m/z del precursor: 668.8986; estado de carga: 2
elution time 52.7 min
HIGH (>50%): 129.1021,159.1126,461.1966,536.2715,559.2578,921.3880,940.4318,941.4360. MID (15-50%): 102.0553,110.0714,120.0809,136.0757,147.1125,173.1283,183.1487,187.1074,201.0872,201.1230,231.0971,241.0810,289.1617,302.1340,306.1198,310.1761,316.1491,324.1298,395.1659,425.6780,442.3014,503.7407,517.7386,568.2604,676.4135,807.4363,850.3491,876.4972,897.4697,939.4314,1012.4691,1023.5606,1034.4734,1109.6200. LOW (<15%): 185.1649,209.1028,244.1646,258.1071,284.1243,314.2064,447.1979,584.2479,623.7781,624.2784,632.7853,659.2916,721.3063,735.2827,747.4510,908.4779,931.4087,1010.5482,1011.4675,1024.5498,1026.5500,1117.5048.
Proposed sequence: KVVLYVVPEYK (prob. 90%)
Elemental formula: C66H105N13O16
Precursor mass error: +1.8 ppm
Intensity explained: 17%
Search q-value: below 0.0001
Residues the ladder does not order: K1-V2, Y5-V7, P8-E9
Identified fragments: imm E = 102.06 | y1-H2O = 129.10 | imm Y = 136.08 | y1 = 147.11 | y2 = 310.18 | y4 = 536.27 | y7 = 897.47 | y8 = 1010.55 | y9 = 1109.62
Probable co-eluting peptide: SIIFEAPHPVVK, 2+, precursor 668.88. Ions: b2 = 201.12 | b3 = 314.21 | y4 = 442.30 | y6 = 676.41 | y7 = 747.45 | y8 = 876.50 | y9 = 1023.56

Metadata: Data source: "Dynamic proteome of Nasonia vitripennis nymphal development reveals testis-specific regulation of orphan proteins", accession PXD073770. Taxon: Nasonia vitripennis. Digestion of the proteins employed trypsin. Data acquired on Q Exactive HF.